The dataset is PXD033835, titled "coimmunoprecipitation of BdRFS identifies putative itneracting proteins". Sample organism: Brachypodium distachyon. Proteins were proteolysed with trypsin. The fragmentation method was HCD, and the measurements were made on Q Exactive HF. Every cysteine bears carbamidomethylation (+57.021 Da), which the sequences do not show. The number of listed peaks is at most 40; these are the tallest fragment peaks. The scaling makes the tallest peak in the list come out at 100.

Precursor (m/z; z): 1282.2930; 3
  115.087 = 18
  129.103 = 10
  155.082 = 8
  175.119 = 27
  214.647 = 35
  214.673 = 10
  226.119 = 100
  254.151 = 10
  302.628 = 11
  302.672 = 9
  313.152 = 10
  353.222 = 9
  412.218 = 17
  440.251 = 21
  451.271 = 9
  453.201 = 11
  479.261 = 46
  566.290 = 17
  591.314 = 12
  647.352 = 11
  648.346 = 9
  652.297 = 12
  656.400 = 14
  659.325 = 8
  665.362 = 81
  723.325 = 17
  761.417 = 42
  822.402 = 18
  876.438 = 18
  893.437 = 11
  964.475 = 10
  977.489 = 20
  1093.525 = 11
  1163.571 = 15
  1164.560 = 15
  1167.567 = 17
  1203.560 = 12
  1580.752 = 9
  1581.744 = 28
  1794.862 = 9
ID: VSPQPGVPPEEAGAAVAAESSTGTW(kyn)TTVWTDGLTSLDR
Reliability: 0.20
Alternatives: VSPQPGVPPEEAGAAVAAESSTGTWTTVW(kyn)TDGLTSLDR [0.15]
Observed mass: 3843.857 Da
Peak annotations (best match): 175.119 y1; 591.314 y5; 761.417 y7; 876.438 y8; 977.489 y9; 1163.571 y10; 412.218 b4; 566.290 b6; 665.362 b7; 1794.862 y16-H2O; 1581.744 y31-H2O++; 647.352 b7-H2O; 254.151 internal-PGV; 313.152 internal-SPQ; 479.261 internal-PQPGV